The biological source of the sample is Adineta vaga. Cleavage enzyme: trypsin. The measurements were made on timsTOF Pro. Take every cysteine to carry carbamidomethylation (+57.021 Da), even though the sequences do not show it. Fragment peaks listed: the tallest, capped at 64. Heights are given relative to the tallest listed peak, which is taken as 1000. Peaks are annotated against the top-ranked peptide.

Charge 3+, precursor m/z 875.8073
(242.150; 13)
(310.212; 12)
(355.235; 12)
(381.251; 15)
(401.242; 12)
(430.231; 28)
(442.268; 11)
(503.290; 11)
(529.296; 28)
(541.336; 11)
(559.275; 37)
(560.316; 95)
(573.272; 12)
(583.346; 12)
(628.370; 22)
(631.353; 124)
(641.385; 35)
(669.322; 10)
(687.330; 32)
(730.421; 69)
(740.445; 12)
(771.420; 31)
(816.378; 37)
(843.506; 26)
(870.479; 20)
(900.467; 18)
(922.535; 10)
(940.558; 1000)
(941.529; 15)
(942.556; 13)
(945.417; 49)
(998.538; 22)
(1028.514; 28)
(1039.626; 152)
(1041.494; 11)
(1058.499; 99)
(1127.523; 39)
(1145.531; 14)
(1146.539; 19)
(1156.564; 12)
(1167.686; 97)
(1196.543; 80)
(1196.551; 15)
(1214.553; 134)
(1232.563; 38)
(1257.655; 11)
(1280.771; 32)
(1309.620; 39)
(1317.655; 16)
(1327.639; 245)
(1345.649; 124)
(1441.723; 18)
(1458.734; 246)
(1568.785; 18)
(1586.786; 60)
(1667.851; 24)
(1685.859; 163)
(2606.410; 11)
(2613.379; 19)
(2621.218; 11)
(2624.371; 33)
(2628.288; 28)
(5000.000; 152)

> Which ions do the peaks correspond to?
internal IQ	242.150
internal VPI	310.212
internal LLQ	355.235
internal PIVA	381.251
internal LSSL	401.242
b4+	430.231
internal SLLQ	442.268
y4+	503.290
b5+	559.275
y5+	560.316
y6+	631.353
b6-H2O+	669.322
b6+	687.330
y7+	730.421
b7+	816.378
y8+	843.506
y9+	940.558
b8+	945.417
y10+	1039.626
b9+	1058.499
b10-H2O+	1127.523
b10+	1145.531
b10+ iso1	1146.539
y11+	1167.686
b11-H2O+	1214.553
b11+	1232.563
y12+	1280.771
a12+	1317.655
b12-H2O+	1327.639
b12+	1345.649
b13+	1458.734
b14-H2O+	1568.785
b14+	1586.786
b15-H2O+	1667.851
b15+	1685.859

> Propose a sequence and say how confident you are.
TSIQEQEELSSLLQVPIVAGTINR
Conf.: 0.99
Runners-up: none

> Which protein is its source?
Eukaryotic translation initiation factor 6 (EIF6, A0A815IM56, Adineta steineri), residues 193 to 216.